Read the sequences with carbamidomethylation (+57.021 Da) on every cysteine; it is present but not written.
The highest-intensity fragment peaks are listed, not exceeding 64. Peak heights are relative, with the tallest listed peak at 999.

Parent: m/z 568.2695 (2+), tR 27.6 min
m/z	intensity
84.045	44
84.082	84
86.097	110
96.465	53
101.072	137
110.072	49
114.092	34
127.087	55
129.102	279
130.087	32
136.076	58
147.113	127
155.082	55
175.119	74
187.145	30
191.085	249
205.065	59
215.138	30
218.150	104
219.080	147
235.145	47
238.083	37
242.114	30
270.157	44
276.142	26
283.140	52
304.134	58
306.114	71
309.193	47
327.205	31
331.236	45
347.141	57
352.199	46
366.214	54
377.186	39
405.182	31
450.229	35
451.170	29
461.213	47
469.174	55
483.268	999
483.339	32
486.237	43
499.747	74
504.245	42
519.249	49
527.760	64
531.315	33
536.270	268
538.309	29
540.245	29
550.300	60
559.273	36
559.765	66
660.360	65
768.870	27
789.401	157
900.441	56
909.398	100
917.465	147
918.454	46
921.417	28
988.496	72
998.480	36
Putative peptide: M(+15.99)AQEEAELAK [99%]
Theoretical neutral mass: 1134.5227 Da | Error: +1.5 ppm | Bonds covered: 8 of 9 | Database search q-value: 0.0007 | Measured neutral mass: 1134.524 Da | Stretches of unproven order: A6-E7
Explained peaks: y1-H2O = 129.102, prec-CH4SO^2 = 536.270, a2 = 191.085, y7 = 789.401, b2 = 219.080, y8 = 917.465, imm(Q) = 101.072, y1 = 147.113, imm(L/I) = 86.097, y2 = 218.150, imm(K-NH3) = 84.082, y9 = 988.496, prec-NH3^2 = 559.765, y6 = 660.360, b3 = 347.141, y8-NH3 = 900.441, b2-CH4SO = 155.082, b3-CH4SO = 283.140, y3 = 331.236, imm(E-H2O) = 84.045, y9-NH3^2 = 486.237, prec-H2O^2 = 559.273, y8-H2O^2 = 450.229, y5 = 531.315, y1-NH3 = 130.087

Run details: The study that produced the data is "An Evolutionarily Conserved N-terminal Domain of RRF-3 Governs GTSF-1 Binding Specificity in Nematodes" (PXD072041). The study's record names Caenorhabditis briggsae and Pristionchus pacificus. Sample conditions: material: whole animals (gravid adults); genotype: wild type; treatment: IgG control (rabbit IgG); time: adult; extract: immunoprecipitation. Protease: trypsin. Run on Q Exactive Plus, fragmented with HCD.